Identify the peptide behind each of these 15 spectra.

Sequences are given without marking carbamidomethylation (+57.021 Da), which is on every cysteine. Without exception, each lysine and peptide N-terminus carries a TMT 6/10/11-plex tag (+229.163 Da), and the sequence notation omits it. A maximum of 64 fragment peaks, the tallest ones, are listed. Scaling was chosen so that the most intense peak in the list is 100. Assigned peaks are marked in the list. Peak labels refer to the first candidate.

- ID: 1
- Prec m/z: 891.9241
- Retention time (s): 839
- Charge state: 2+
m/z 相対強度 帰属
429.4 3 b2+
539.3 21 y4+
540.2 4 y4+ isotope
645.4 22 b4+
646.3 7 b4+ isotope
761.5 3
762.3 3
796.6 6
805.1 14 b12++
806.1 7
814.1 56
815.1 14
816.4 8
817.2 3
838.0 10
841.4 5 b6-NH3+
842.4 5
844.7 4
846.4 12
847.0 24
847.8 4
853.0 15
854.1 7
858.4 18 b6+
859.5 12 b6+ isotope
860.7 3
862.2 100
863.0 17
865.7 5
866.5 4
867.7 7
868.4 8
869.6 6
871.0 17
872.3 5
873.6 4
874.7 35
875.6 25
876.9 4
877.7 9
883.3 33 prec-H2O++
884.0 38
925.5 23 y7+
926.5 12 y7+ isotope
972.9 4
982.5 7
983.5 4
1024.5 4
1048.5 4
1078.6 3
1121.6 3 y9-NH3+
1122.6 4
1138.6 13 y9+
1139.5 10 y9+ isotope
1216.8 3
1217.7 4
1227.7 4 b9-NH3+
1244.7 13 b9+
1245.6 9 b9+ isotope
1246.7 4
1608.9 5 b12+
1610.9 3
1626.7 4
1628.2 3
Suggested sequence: AQSEGRPCEYNSR
Chance of being right: 98%
Elemental formula: C69[13C]4H116N23[15N]O26S | Neutral mass: 1781.834 Da

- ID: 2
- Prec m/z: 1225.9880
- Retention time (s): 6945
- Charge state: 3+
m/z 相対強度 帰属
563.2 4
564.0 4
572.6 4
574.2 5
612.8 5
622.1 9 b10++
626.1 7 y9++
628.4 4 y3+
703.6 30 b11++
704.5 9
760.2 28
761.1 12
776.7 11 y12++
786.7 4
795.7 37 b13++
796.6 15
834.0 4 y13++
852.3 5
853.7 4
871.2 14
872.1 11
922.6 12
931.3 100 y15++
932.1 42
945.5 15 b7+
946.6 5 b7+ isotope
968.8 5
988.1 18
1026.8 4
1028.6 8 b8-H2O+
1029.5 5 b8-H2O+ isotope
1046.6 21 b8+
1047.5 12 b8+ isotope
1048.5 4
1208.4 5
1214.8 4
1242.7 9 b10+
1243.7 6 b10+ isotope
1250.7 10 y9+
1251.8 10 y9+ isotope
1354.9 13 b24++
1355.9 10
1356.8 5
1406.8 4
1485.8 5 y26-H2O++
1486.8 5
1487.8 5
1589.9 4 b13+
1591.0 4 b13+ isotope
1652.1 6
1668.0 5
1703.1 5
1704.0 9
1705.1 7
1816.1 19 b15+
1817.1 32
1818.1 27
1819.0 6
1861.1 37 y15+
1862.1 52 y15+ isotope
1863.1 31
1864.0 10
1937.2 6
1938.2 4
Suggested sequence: TVEEGAETPVYLALLPPDATEPQGQLVHDK
Chance of being right: 90%
Elemental formula: C159[13C]8H265N37[15N]2O53 | Neutral mass: 3674.942 Da

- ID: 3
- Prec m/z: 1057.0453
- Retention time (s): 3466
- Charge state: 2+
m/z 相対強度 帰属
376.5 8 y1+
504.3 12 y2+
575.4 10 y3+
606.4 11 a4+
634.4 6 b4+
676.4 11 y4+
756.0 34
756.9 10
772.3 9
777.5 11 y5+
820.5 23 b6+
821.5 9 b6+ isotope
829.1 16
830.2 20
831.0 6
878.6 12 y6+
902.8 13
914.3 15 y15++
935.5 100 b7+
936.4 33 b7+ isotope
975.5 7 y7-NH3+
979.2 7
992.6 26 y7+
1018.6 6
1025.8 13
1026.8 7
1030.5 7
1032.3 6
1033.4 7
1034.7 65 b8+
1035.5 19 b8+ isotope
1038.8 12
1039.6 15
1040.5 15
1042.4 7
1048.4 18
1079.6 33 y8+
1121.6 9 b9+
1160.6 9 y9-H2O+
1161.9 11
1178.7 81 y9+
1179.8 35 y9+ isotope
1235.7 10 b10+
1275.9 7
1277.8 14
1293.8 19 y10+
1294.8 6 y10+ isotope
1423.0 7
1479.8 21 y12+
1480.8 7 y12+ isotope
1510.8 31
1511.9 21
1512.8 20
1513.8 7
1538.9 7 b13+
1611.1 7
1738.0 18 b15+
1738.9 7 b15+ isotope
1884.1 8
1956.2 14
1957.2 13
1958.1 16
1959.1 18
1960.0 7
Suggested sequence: GPSYGEDVSNTTTAQK
Chance of being right: 99%
Elemental formula: C84[13C]8H147N21[15N]2O33 | Neutral mass: 2112.076 Da

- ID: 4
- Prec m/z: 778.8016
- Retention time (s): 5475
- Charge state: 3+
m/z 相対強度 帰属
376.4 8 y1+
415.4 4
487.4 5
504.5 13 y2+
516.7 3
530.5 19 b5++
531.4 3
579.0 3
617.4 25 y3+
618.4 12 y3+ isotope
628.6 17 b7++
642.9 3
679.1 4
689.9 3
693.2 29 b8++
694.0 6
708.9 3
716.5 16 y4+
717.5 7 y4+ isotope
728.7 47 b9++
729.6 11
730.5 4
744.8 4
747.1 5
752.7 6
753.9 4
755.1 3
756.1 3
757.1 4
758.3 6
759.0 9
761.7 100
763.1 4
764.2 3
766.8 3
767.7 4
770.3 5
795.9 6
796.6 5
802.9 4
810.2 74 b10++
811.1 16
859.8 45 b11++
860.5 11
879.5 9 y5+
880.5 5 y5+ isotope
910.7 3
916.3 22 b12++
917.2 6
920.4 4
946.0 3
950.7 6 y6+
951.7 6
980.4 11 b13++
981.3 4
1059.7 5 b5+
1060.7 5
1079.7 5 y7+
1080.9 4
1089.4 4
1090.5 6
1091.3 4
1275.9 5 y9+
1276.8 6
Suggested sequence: LKETEPVEAYVIQK
Chance of being right: 99%
Elemental formula: C99[13C]12H183N20[15N]3O30 | Neutral mass: 2333.383 Da

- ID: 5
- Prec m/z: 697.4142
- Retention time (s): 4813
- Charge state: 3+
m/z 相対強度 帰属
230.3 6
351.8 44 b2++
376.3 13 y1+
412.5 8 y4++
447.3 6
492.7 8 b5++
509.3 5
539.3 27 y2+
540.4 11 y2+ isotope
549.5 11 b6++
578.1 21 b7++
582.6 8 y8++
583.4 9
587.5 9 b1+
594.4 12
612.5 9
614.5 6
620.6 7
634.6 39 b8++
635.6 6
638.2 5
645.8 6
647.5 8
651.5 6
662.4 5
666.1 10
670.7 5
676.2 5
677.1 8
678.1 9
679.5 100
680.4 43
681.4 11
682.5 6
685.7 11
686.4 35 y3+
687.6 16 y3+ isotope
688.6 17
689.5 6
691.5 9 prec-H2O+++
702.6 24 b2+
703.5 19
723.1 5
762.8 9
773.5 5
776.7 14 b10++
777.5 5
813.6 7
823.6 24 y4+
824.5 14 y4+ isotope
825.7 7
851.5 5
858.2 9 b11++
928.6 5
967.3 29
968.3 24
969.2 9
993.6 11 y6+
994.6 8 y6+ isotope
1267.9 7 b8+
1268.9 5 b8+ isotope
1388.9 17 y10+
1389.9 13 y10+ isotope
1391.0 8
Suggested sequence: KDPQGLGLHFYK
Chance of being right: 99%
Elemental formula: C90[13C]12H159N20[15N]3O23 | Neutral mass: 2089.221 Da

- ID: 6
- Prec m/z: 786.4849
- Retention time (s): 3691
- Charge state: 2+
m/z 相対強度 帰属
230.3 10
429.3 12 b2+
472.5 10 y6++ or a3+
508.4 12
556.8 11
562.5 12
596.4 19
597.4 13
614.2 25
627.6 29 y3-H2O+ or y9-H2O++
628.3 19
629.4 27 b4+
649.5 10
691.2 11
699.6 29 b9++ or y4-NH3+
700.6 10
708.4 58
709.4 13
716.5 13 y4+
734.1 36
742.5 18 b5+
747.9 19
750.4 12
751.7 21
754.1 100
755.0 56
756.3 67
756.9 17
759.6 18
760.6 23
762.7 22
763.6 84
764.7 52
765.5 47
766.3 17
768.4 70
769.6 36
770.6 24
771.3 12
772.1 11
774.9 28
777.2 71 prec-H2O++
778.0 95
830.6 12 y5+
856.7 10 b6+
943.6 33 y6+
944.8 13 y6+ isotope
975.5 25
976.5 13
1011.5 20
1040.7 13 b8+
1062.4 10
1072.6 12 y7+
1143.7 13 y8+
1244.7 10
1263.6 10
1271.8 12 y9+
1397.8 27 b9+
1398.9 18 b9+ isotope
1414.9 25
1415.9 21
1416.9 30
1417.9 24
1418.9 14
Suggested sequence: AQAELNALKR
Chance of being right: 99%
Elemental formula: C63[13C]8H124N18[15N]2O19 | Neutral mass: 1570.955 Da

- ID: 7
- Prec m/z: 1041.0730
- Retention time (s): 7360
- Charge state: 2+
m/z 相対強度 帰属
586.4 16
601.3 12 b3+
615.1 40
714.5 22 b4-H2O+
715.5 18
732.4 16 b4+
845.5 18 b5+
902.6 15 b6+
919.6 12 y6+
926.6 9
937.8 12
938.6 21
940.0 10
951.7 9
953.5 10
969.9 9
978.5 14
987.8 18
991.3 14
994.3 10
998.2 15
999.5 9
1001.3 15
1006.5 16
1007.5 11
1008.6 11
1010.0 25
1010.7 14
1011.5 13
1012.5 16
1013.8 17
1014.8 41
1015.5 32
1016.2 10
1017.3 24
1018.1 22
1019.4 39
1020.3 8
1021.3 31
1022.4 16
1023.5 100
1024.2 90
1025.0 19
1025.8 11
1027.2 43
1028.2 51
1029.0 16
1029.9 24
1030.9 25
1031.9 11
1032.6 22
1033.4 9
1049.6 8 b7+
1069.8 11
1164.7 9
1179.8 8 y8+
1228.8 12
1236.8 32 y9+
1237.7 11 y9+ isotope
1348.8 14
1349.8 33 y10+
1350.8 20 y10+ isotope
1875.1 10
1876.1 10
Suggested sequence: ELEMIGFIENNVSK
Chance of being right: 90%
Elemental formula: C87[13C]8H155N19[15N]2O28S | Neutral mass: 2080.131 Da

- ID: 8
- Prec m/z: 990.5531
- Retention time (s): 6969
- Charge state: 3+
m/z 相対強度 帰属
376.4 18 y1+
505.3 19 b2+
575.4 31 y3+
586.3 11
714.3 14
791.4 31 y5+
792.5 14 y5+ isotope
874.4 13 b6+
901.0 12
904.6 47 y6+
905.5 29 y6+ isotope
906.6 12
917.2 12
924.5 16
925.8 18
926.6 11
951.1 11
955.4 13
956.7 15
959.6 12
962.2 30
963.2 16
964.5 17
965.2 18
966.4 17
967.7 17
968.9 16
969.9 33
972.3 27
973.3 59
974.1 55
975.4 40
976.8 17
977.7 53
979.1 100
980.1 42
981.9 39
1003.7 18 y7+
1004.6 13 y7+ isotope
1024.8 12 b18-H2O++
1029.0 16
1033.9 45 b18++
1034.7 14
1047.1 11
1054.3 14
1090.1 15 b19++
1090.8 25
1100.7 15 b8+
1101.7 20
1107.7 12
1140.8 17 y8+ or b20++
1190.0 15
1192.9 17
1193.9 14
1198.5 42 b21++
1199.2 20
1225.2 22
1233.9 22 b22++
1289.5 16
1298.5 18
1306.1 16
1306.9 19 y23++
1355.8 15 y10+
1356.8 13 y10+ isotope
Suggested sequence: QFPNASLIGLTATATNHVLTDAQK
Chance of being right: 99%
Elemental formula: C126[13C]8H219N33[15N]2O40 | Neutral mass: 2968.637 Da

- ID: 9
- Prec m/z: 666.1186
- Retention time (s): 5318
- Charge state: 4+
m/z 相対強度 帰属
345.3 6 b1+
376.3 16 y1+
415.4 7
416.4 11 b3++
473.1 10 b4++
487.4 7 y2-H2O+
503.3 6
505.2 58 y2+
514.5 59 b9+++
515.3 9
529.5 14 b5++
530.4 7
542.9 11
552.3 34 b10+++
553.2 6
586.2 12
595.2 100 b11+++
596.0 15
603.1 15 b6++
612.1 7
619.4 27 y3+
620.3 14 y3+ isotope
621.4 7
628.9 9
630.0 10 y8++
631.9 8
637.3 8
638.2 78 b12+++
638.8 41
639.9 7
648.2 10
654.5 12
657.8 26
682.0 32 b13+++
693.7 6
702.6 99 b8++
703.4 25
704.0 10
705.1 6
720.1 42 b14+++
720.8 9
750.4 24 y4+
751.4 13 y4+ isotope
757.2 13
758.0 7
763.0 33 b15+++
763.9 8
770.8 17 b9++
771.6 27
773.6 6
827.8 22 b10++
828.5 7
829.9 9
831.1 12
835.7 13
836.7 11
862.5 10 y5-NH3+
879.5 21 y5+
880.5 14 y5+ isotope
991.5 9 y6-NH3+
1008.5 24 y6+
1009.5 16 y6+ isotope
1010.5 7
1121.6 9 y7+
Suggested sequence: DKEIIFQAHIEEMNEK
Chance of being right: 99%
Elemental formula: C110[13C]12H196N25[15N]3O35S | Neutral mass: 2660.445 Da

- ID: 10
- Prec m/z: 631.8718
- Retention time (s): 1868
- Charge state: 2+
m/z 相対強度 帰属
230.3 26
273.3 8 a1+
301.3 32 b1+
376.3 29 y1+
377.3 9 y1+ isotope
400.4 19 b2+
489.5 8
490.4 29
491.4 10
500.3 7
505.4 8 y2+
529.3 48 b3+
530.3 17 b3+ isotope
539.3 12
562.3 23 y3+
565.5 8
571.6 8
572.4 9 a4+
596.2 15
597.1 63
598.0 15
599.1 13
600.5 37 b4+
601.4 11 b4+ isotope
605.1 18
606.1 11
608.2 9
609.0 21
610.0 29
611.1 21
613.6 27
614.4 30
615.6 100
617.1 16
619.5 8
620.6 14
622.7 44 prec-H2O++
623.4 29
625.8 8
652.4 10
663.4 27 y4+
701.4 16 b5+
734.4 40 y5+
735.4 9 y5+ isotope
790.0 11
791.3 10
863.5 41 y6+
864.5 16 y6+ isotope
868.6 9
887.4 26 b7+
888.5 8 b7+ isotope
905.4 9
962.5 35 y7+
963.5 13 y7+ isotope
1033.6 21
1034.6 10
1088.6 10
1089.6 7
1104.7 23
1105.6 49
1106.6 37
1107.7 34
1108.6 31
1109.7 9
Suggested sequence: AVEATGEK
Chance of being right: 99%
Elemental formula: C49[13C]8H97N11[15N]2O18 | Neutral mass: 1261.729 Da

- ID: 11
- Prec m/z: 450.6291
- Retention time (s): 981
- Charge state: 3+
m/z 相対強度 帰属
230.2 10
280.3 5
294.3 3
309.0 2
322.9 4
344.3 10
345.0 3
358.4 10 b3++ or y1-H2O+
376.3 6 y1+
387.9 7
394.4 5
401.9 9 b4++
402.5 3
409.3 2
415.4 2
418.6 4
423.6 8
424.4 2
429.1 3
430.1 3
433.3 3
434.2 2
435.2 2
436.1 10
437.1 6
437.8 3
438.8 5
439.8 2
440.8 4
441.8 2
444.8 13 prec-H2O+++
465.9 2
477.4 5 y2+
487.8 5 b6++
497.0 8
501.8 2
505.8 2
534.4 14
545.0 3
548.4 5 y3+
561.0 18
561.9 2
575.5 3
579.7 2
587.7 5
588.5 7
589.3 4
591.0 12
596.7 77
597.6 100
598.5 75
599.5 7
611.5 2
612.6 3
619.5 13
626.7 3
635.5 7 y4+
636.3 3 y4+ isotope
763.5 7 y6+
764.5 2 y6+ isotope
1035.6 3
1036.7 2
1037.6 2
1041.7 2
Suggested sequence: KGASATK
Chance of being right: 90%
Elemental formula: C51[13C]12H111N12[15N]3O16 | Neutral mass: 1348.865 Da

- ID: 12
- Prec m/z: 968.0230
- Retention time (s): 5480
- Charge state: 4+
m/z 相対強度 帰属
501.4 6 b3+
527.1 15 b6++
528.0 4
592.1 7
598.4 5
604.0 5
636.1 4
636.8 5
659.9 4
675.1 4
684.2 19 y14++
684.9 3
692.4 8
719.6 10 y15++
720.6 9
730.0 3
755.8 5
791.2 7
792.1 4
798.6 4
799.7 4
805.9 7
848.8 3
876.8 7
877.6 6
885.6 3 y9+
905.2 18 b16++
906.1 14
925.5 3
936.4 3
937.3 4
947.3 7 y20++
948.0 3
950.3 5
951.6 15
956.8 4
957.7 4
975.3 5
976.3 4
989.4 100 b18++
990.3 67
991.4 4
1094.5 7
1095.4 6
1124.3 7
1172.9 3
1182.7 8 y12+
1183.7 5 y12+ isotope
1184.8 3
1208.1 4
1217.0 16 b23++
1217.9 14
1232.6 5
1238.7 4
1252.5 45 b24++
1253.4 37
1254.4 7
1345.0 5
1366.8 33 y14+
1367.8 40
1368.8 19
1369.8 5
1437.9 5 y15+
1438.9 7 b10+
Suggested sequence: ASLPPKPGTMAAGGGGPAPLSSAAPSPLSSSLGTAGHR
Chance of being right: 90%
Elemental formula: C162[13C]8H280N46[15N]2O52S | Neutral mass: 3868.063 Da

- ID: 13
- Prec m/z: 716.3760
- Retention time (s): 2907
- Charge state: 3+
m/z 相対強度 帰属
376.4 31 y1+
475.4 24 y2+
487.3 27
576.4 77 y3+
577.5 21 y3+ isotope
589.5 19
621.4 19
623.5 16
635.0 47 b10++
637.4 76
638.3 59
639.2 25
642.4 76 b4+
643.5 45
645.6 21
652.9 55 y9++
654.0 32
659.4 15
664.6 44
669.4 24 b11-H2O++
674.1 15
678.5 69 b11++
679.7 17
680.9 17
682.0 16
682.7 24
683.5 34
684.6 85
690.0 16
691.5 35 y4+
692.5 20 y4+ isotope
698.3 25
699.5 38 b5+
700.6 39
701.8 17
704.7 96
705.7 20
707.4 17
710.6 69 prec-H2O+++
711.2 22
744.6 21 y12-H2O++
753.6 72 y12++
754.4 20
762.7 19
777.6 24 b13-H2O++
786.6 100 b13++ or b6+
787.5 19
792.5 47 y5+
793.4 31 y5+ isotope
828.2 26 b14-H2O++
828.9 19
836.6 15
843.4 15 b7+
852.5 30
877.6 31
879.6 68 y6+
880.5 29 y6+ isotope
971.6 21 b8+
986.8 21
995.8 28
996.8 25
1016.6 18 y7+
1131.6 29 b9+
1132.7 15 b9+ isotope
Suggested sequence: VVVDGSGQCHSTDTVK
Chance of being right: 99%
Elemental formula: C84[13C]8H153N23[15N]2O31S | Neutral mass: 2146.106 Da

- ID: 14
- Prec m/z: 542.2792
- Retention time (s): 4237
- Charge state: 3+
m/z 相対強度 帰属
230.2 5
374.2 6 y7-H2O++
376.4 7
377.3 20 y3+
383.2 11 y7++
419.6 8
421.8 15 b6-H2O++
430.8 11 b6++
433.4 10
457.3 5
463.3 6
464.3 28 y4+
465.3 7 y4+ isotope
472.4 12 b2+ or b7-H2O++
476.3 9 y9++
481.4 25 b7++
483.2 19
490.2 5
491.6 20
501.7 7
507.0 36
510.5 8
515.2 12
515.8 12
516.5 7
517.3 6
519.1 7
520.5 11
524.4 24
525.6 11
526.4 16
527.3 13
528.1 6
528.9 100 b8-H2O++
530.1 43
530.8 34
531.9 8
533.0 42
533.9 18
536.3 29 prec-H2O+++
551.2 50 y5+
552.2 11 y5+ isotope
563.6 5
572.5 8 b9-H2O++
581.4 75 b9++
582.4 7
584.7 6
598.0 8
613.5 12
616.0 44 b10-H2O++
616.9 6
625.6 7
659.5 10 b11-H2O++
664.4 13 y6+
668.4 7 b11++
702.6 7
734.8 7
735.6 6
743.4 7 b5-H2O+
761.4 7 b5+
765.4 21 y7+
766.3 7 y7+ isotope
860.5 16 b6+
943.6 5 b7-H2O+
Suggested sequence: ELSDSVTLSSSDR
Chance of being right: 99%
Elemental formula: C63[13C]4H114N17[15N]O28 | Neutral mass: 1623.816 Da

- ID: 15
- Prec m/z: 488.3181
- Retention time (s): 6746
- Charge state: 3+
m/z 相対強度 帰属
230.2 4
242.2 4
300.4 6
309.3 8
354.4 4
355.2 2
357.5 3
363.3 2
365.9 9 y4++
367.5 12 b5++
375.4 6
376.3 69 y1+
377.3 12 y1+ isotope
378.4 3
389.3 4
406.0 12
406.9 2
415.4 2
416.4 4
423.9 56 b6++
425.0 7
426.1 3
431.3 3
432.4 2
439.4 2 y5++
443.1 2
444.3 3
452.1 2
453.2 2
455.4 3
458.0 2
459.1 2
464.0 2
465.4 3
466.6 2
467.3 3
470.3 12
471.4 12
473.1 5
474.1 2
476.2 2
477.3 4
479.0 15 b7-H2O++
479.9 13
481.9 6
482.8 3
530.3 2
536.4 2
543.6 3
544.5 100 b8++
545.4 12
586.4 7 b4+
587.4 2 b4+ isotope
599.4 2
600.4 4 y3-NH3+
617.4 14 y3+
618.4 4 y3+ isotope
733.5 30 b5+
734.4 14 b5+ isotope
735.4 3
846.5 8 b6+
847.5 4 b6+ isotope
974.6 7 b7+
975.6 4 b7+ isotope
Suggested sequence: VGSIFLQLK
Chance of being right: 99%
Elemental formula: C64[13C]8H121N13[15N]2O16 | Neutral mass: 1461.932 Da

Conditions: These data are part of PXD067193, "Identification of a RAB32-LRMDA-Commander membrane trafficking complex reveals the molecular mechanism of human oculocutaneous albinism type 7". Taxonomy: Homo sapiens. Sample conditions: material: GFP-trap pulldown from cultured cells; treatment: GFP-trap pull-down; method: TMT 10plex, high-pH fractionated, SPS-MS3, Proteome Discoverer result file. Digested with trypsin. How were the ions fragmented? By CID. Fragment m/z values are accurate only to about 0.5.